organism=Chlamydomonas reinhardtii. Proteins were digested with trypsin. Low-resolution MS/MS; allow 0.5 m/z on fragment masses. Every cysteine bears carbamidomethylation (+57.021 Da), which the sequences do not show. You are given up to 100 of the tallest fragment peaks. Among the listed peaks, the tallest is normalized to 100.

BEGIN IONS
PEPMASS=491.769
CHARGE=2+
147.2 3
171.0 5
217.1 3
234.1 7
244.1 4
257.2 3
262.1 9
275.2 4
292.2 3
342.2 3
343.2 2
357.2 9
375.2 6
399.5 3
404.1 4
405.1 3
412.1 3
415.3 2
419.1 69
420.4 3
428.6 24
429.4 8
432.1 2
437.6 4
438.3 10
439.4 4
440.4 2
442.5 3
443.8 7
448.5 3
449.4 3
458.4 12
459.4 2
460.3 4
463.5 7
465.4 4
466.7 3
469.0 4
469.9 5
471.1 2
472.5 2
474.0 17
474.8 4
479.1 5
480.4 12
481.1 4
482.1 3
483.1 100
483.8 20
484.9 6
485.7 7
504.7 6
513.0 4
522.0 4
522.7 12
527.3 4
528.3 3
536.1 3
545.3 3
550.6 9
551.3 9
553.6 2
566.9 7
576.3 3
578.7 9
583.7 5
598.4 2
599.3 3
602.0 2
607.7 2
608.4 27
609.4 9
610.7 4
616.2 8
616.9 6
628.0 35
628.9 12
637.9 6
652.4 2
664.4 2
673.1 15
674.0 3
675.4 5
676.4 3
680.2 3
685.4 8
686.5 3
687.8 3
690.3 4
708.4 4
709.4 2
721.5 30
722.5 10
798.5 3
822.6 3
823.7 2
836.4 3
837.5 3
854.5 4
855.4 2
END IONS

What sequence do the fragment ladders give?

Charge 2+ and m/z 491.769 put the neutral mass of the precursor at 981.523 Da.

y ladder as read from the C-terminus, with water plus a proton (19.018) as the base:
y1 147.2: +128.2 = K/Q
y2 275.2: +128.0 = K/Q
y3 438.3: +163.1 = Y
y4 551.3: +113.0 = L/I
y5 608.4: +57.1 = G
y6 721.5: +113.1 = L/I
y7 822.6: +101.1 = T
Gap from the last y ion to MH+: 159.9 = C(+57.02)

Reading the b ions from the N-terminus, with a proton (1.007) as the start:
b2 262.1: +261.1 = a gap, perhaps C(+57.02) + T, or F + N, or M(+15.99) + N
b3 375.2: +113.1 = L/I
b4 432.1: +56.9 = G
b5 545.3: +113.2 = L/I
b6 708.4: +163.1 = Y
b7 836.4: +128.0 = K/Q
(MH+ - H2O) less the final b ion: 128.1 = K/Q

Match: CTLGLYKK, calculated mass 981.532 Da. The ladders do not distinguish L from I or K from Q.

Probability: 99%
Labelled peaks: p-H2O 2+ at 483.1, b7 2+ at 419.1, y6 at 721.5, y5 at 608.4, y3 at 438.3, y6 isotope at 722.5, b2 at 262.1, b3-H2O at 357.2, y5 isotope at 609.4, y4 at 551.3, b3 at 375.2, b6-H2O at 690.3, b5-H2O at 527.3, y2 at 275.2, b2-H2O at 244.1, b6 at 708.4, b7 at 836.4, b5 at 545.3, y7 at 822.6, y1 at 147.2, b6 isotope at 709.4, b4 at 432.1